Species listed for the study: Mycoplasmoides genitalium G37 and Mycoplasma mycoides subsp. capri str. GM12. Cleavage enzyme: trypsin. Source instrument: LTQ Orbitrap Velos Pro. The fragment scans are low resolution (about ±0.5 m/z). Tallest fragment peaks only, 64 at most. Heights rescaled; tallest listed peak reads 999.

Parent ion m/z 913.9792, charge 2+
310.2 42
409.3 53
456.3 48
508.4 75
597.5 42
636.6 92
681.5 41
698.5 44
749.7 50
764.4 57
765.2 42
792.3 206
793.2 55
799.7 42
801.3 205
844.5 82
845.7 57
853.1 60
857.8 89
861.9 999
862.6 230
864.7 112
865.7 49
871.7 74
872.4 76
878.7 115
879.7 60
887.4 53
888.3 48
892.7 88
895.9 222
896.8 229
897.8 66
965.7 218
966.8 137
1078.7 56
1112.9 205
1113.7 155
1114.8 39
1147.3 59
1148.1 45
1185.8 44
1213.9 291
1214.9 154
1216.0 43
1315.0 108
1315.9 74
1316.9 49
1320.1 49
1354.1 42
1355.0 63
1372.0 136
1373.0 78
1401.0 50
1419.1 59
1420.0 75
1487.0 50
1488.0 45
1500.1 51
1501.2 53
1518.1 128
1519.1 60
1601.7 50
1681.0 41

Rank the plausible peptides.
- ILNDGTTFTDLQVVYK 0.99

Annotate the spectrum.
310.2,y2
409.3,y3
456.3,b4
508.4,y4
597.5,b6-NH3
636.6,y5
698.5,b7-NH3
749.7,y6
792.3,y14-H2O++
801.3,y14++
844.5,b8-H2O
857.8,y15++
862.6,b8
864.7,y7
865.7,y7 13C
965.7,y8
966.8,y8 13C
1078.7,b10
1112.9,y9
1113.7,y9 13C
1213.9,y10
1214.9,y10 13C
1315.0,y11
1315.9,y11 13C
1354.1,y12-H2O
1355.0,y12-NH3
1372.0,y12
1373.0,y12 13C
1401.0,b13-H2O
1419.1,b13
1487.0,y13
1488.0,y13 13C
1500.1,b14-H2O
1518.1,b14
1519.1,b14 13C
1681.0,b15

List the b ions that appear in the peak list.
b4, b8, b10, b13, b14 and b15.